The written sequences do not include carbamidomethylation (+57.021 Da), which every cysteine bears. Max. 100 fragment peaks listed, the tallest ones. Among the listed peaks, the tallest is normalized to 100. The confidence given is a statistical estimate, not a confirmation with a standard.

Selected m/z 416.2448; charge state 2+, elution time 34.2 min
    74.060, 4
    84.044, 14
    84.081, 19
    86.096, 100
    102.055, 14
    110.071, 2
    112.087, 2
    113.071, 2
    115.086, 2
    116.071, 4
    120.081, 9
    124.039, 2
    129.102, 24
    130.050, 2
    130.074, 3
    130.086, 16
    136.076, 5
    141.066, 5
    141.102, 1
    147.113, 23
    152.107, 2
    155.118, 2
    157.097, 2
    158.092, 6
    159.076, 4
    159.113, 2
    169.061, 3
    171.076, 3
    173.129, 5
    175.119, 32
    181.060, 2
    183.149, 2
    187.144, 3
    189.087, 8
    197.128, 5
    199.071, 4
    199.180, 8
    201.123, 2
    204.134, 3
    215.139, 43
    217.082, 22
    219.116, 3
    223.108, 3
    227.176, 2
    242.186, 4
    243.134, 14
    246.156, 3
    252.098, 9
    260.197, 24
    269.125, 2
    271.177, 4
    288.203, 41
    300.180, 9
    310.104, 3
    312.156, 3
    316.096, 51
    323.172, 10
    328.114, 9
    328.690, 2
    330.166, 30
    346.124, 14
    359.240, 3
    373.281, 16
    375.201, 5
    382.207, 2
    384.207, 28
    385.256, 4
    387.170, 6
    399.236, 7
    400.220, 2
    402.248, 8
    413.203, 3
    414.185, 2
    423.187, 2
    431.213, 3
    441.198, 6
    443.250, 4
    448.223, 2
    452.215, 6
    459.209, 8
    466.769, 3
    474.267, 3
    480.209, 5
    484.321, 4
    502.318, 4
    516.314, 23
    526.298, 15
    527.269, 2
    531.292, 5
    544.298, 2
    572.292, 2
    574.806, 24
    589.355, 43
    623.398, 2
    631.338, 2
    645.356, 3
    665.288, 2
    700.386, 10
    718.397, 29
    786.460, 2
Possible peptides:
#1 LESELLK, firm
Formula: C37H66N8O13
Mass error: +0.1 ppm
Intensity explained: 50%
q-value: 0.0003
Species: Pisum sativum
Measured neutral mass: 830.475 Da
Order not shown by the fragments: none
Ions assigned:
immonium E-18	84.044
immonium K-17	84.081
immonium L/I	86.096
immonium E	102.055
y1-18	129.102
y1-17	130.086
y1	147.113
a2	215.139
y2-18	242.186
b2	243.134
y2	260.197
b3-18	312.156
int(ESE-18)	328.114
b3	330.166
int(ESE)	346.124
y3	373.281
a4	431.213
b4-18	441.198
int(SELL)	443.250
b4	459.209
y4	502.318
a5	544.298
b5	572.292
y5	589.355
y6-18	700.386
y6	718.397

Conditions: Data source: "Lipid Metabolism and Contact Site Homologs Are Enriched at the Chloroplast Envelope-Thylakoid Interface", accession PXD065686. The specimen is from Lathyrus oleraceus. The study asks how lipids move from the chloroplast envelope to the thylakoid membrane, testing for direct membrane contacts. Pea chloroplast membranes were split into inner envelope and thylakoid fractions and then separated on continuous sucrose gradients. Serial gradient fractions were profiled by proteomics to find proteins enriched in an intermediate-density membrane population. Conditions of this sample: material: chloroplast membrane fraction; extract: sucrose gradient membrane fraction, in-gel tryptic digest. Digestion enzyme: trypsin. Mass spectrometer: Orbitrap Eclipse.